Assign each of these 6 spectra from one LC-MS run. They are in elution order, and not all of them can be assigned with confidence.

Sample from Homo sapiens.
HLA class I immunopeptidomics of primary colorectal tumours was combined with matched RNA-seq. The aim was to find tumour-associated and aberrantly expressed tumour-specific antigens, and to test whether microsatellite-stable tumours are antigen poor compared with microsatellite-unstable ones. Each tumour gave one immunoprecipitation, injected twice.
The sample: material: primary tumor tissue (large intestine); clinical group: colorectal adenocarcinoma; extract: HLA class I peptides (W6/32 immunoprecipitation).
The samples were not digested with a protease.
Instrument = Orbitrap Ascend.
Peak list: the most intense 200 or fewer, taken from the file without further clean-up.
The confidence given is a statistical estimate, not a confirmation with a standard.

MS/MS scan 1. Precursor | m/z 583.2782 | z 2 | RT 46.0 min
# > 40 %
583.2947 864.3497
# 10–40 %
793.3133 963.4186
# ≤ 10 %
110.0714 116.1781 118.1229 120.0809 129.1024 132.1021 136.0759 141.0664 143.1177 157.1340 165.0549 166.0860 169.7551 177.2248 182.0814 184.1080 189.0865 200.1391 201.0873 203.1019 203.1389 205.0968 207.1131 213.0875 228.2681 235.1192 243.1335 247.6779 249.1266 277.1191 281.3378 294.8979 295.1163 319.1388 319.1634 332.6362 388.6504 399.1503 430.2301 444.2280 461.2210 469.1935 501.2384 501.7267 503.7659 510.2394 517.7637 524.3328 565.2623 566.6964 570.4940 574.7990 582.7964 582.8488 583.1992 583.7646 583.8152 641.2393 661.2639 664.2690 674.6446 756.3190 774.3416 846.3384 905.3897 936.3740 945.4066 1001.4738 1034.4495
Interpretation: HPENGEEAVAL (0.99)
Calculated mass: 1164.5411 Da
Peak annotations: b8 (864.3497), b7 (793.3133), b9 (963.4186), y2 (203.1389), b9-H2O (945.4066), b10 (1034.4495), b8-H2O (846.3384), y1 (132.1021), imm. H (110.0714), b2 (235.1192), b6 (664.2690), internal EA (201.0873), b7-NH3 2+ (388.6504), b6 2+ (332.6362)

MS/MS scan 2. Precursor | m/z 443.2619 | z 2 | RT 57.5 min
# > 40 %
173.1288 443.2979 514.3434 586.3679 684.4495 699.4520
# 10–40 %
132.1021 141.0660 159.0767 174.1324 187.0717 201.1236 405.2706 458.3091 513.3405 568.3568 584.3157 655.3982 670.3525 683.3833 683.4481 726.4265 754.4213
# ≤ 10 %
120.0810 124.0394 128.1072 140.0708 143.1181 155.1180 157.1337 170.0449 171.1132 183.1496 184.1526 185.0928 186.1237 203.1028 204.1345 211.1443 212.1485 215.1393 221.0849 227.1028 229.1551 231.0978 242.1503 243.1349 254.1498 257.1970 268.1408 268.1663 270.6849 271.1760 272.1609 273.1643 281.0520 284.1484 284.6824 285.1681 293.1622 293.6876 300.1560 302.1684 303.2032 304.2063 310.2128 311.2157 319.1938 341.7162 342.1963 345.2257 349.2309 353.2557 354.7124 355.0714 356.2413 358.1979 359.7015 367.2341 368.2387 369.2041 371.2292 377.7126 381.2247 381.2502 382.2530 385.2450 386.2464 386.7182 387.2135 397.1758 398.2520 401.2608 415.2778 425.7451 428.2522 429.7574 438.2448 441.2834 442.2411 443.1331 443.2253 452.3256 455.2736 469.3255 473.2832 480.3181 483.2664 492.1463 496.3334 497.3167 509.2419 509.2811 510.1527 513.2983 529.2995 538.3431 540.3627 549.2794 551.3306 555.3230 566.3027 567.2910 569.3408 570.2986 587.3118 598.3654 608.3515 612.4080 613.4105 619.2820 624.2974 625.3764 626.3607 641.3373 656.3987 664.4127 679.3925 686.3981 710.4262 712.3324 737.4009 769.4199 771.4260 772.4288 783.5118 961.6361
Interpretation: GELQRVAL (0.99)
Calculated mass: 884.5080 Da
Peak annotations: y6 (699.4520), y5 (586.3679), b7 (754.4213), b5 (584.3157), a2 (159.0767), y4 (458.3091), b6 (683.3833), a7 (726.4265), b2 (187.0717), y1 (132.1021), a3 (272.1609), y5-NH3 (569.3408), internal LQR (398.2520), internal LQRV (497.3167), a3 M+1 (273.1643), b3 (300.1560), internal QRVA (455.2736), b5-H2O (566.3027), b6 2+ (342.1963), b7-NH3 2+ (369.2041), b5-NH3 (567.2910), b7-NH3 (737.4009), y6-NH3 2+ (341.7162), y5 2+ (293.6876), y4-NH3 (441.2834), b7 2+ (377.7126), b5-NH3 2+ (284.1484)
Probably mixed in: TVAVPLVGK (2+), giving b2 (201.1236), y2 (204.1345), y3 (303.2032), b4 (371.2292), y5 (513.3405), y6 (612.4080), y7 (683.4481)

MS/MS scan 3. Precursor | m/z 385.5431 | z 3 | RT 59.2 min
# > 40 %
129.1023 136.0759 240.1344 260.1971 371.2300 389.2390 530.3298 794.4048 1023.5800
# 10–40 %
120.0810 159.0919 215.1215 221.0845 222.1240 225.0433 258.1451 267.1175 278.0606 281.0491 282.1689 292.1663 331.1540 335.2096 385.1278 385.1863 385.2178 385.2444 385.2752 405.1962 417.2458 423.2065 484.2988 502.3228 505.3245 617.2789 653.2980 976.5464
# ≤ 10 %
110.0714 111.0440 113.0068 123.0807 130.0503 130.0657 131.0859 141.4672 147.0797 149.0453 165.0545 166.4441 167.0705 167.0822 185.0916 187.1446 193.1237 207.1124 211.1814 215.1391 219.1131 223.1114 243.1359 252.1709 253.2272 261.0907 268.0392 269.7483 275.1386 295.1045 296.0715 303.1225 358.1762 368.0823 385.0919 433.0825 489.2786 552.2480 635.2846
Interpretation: KYMETIEKL (0.99)
Calculated mass: 1153.6053 Da
Peak annotations: y2 (260.1971), y3-H2O (371.2300), y3 (389.2390), imm. Y (136.0759), y4 (502.3228), b3 (423.2065), b3-H2O (405.1962), b5 (653.2980), b2 (292.1663), b4 (552.2480), b5-H2O (635.2846), b2-NH3 (275.1386)

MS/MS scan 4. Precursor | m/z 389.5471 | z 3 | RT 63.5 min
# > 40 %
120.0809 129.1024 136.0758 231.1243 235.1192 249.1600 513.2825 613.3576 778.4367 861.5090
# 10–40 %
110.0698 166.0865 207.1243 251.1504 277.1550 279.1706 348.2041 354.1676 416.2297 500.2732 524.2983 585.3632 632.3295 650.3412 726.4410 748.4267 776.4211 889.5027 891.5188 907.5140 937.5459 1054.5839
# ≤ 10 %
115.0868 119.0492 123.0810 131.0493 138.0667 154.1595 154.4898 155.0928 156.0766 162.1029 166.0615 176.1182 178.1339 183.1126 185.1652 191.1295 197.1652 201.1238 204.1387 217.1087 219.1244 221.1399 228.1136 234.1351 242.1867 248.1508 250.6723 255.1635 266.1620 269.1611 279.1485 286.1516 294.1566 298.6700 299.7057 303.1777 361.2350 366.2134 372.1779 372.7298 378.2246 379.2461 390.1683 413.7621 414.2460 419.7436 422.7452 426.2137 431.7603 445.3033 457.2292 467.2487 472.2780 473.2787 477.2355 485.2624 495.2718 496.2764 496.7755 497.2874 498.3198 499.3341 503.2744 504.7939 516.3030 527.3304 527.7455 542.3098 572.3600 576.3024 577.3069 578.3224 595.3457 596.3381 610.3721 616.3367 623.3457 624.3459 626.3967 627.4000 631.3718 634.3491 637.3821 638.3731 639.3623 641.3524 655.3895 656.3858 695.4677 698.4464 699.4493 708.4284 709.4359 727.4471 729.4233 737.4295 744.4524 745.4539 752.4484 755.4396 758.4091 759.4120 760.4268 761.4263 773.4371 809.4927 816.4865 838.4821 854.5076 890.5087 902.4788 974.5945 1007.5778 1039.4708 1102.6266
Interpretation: unassigned
Several fragments fit a peptide of similar m/z: IYIKHPHLF (3+), giving y1 (166.0865), b2 (277.1550), y2 (279.1706), y3 (416.2297), y4 (513.2825), y5 (650.3412), b5 (655.3895), b6 (752.4484), y6 (778.4367), b7 (889.5027), y7 (891.5188), y8 (1054.5839)

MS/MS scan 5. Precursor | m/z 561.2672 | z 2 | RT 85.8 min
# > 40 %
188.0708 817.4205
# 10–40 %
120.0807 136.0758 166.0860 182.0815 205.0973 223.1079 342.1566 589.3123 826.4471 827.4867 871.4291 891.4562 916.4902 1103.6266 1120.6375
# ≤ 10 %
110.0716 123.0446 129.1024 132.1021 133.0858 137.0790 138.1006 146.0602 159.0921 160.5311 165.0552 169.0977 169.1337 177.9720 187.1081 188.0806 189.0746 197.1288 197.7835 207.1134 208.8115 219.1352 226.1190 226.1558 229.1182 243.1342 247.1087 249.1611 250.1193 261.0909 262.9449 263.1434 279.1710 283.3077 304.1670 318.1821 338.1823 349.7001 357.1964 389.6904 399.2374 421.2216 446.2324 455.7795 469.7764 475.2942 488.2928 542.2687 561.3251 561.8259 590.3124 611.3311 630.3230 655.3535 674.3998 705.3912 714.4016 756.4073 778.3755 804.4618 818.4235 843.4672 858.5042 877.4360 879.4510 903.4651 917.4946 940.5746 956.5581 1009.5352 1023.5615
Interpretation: SYDTITVHW (0.99)
Calculated mass: 1120.5189 Da
Peak annotations: a2 (223.1079), imm. Y (136.0758), y7 (871.4291), y1 (205.0973), y2 (342.1566), y6 (756.4073), imm. W (159.0921), y5 (655.3535), y4 (542.2687), imm. H (110.0716), imm. Y M+1 (137.0790)

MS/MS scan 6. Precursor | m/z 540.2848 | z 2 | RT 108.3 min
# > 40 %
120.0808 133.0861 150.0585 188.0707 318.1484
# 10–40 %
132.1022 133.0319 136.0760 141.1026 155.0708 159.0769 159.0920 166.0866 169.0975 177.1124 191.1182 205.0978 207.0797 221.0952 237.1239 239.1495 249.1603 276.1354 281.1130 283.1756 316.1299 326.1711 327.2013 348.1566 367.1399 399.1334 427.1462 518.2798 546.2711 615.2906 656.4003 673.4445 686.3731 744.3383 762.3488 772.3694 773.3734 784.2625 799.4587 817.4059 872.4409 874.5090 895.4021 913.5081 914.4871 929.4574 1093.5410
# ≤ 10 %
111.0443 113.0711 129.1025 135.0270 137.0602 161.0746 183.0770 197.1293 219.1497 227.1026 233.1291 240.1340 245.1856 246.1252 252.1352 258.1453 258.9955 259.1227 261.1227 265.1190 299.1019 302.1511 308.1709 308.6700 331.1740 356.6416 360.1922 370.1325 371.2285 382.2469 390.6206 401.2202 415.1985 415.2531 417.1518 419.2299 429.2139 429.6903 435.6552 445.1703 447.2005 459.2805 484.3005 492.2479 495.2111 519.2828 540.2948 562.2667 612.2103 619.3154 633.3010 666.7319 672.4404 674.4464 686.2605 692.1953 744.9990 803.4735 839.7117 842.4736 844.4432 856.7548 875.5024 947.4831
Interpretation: KELSDLLDF (0.90)
Calculated mass: 1078.5546 Da
Peak annotations: imm. F (120.0808), y1 (166.0866), b8 (914.4871), b6 (686.3731), b7 (799.4587), y2 (281.1130), b3 (371.2285), b2 (258.1453), b2-H2O (240.1340)